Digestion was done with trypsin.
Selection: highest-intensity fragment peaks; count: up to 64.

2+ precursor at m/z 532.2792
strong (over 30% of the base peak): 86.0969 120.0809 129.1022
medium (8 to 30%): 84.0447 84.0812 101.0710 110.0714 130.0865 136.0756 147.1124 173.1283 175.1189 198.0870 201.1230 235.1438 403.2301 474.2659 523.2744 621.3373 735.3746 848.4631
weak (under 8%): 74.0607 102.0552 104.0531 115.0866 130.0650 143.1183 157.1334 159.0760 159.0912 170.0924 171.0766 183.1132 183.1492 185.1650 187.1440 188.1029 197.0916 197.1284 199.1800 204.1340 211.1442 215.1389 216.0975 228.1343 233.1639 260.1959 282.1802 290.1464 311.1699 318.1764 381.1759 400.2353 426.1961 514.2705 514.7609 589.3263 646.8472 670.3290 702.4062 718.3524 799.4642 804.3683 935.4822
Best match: QSINFAIDR
Probability: 99%
Error: -1.8 ppm | Cleavages seen: 8 of 8 | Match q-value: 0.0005 | Observed mass: 1062.544 Da
Interpreted peaks: 84.0447 = imm Q-NH3 | 86.0969 = imm L/I | 101.0710 = a1 | 120.0809 = imm F | 173.1283 = int. SI-CO | 175.1189 = y1 | 183.1132 = int. SI-H2O | 188.1029 = a2 | 198.0870 = b2-H2O | 201.1230 = int. SI | 216.0975 = b2 | 228.1343 = int. IN | 290.1464 = y2 | 311.1699 = y5^2 | 403.2301 = y3 | 426.1961 = b4-NH3 | 474.2659 = y4 | 523.2744 = prec-H2O^2 | 621.3373 = y5 | 718.3524 = y6-NH3 | 735.3746 = y6 | 848.4631 = y7 | 935.4822 = y8